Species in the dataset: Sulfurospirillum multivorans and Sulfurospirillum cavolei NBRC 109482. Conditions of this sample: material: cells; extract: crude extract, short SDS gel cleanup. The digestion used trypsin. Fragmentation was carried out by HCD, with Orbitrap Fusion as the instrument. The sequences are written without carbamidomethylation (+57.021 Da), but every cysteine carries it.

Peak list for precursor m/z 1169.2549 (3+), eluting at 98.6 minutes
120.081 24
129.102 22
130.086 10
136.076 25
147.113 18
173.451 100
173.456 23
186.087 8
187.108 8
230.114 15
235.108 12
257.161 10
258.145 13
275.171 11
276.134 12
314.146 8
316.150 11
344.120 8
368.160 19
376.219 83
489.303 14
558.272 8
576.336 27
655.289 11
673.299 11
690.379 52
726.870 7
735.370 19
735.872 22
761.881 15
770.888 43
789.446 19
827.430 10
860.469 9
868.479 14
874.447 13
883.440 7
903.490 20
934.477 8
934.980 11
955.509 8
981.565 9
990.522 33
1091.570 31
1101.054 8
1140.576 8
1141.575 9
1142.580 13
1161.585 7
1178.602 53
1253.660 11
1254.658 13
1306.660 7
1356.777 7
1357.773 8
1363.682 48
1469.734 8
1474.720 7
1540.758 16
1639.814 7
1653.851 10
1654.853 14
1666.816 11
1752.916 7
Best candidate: FGYFASPIKEITDAIVDFQGQSTSNVNSITQK (prob. 0.99)
PTMs: none
Precursor error: +0.5 ppm
Matched intensity: 75%
Bonds covered: 23 of 31
Protein: Aspartate aminotransferase (aspC, A0AA86ALJ5)
Taxon: Sulfurospirillum multivorans
Residues whose order the peaks leave open: F1-Y3, F4-S6, P7-I8, K9-E10, T12-D13, F18-Q19
Marked peaks:
120.081 24 F immonium
129.102 22 y(1)-H2O
130.086 10 y(1)-NH3
136.076 25 Y immonium
147.113 18 y(1)
173.451 100 n/a
173.456 23 n/a
186.087 8 int(QG)
187.108 8 n/a
230.114 15 int(TQ)
235.108 12 n/a
257.161 10 y(2)-H2O
258.145 13 y(2)-NH3
275.171 11 y(2)
276.134 12 int(FQ)
314.146 8 int(QGQ)
316.150 11 n/a
344.120 8 n/a
368.160 19 b(3)
376.219 83 y(3)
489.303 14 y(4)
558.272 8 n/a
576.336 27 y(5)
655.289 11 b(6)-H2O
673.299 11 b(6)
690.379 52 y(6)
726.870 7 n/a
735.370 19 b(13)++
735.872 22 b(13)++ isotope
761.881 15 b(14)-H2O++
770.888 43 b(14)++
789.446 19 y(7)
827.430 10 b(15)++
860.469 9 n/a
868.479 14 n/a
874.447 13 n/a
883.440 7 b(8)
903.490 20 y(8)
934.477 8 b(17)++
934.980 11 b(17)++ isotope
955.509 8 n/a
981.565 9 n/a
990.522 33 y(9)
1091.570 31 y(10)
1101.054 8 n/a
1140.576 8 b(10)
1141.575 9 b(10) isotope
1142.580 13 n/a
1161.585 7 y(11)-NH3
1178.602 53 y(11)
1253.660 11 b(11)
1254.658 13 b(11) isotope
1306.660 7 y(12)
1356.777 7 n/a
1357.773 8 n/a
1363.682 48 y(13)
1469.734 8 b(13)
1474.720 7 y(14)-NH3
1540.758 16 b(14)
1639.814 7 n/a
1653.851 10 b(15)
1654.853 14 b(15) isotope
1666.816 11 n/a
1752.916 7 b(16)